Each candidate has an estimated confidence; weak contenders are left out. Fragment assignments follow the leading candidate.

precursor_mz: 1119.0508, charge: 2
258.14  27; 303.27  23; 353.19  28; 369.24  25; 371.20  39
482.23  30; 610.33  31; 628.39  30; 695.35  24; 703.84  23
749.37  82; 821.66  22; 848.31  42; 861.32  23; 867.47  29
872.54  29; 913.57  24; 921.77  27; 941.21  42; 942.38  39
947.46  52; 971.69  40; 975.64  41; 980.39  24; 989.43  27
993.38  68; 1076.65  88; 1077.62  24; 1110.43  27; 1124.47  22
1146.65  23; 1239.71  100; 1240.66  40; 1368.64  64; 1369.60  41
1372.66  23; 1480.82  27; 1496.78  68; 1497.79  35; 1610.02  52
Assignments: y10+ at 1239.71; y9+ at 1076.65; y6+ at 749.37; y12+ at 1496.78; y11+ at 1368.64; y13+ at 1610.02; y8+ at 947.46; y7+ at 848.31; y11+ 13C at 1369.60; y10+ 13C at 1240.66; b3+ at 371.20; y12+ 13C at 1497.79; b5-H2O+ at 610.33; b5+ at 628.39; b4-NH3+ at 482.23; b3-H2O+ at 353.19; y9+ 13C at 1077.62; b8-H2O+ at 980.39; b11-NH3+ at 1372.66; y2+ at 303.27
Suggested sequence: ELQQELQEYEVVTESEKR
Posterior probability: 99%
Modified residues: none; Chemical formula: C95H153N25O37; Theoretical neutral mass: 2236.0859 Da; Source protein: Synapse-associated protein 1 (SYAP1, Q96A49); Residues: 319-336; Taxon: Homo sapiens; Neutral mass: 2236.087 Da; Residues whose order the peaks leave open: E1-Q3, Q4-E5, T13-E16, K17-R18

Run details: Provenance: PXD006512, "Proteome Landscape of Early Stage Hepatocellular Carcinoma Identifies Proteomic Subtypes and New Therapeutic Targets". The sample analysed here came from Homo sapiens. Protease for the digest: trypsin. Fragmentation: HCD; instrument: Orbitrap Fusion. Fragment tolerance: 0.5 m/z.